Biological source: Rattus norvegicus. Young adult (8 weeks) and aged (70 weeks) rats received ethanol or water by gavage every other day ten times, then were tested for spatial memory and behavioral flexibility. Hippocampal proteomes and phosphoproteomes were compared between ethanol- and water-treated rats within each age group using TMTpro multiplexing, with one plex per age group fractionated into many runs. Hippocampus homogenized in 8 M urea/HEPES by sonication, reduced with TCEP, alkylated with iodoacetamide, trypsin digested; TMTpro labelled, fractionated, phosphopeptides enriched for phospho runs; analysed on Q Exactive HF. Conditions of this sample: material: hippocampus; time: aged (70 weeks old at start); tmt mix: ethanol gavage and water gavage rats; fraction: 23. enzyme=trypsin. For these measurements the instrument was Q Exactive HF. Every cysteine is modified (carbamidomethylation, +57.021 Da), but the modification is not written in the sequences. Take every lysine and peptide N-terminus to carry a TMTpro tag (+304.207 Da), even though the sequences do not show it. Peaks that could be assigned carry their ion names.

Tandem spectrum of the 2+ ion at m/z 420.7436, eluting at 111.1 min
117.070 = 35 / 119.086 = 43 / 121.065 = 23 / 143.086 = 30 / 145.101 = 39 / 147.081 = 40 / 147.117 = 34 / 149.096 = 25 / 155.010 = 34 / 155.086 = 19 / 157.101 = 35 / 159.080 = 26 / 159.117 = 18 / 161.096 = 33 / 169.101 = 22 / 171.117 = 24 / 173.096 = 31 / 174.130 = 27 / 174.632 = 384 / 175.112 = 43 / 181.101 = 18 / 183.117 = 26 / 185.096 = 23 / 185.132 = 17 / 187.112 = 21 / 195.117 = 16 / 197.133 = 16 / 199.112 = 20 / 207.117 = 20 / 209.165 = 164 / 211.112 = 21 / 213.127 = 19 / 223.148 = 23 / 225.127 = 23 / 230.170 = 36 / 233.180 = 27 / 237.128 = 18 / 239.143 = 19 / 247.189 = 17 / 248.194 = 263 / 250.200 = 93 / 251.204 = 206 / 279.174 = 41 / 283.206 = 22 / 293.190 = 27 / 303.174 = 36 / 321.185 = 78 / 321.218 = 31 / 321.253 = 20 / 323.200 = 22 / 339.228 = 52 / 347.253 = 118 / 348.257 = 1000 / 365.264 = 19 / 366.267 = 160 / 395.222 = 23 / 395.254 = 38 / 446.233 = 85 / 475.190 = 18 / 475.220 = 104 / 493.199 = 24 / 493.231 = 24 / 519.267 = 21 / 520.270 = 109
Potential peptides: unassigned
Precursor neutral mass: 839.473 Da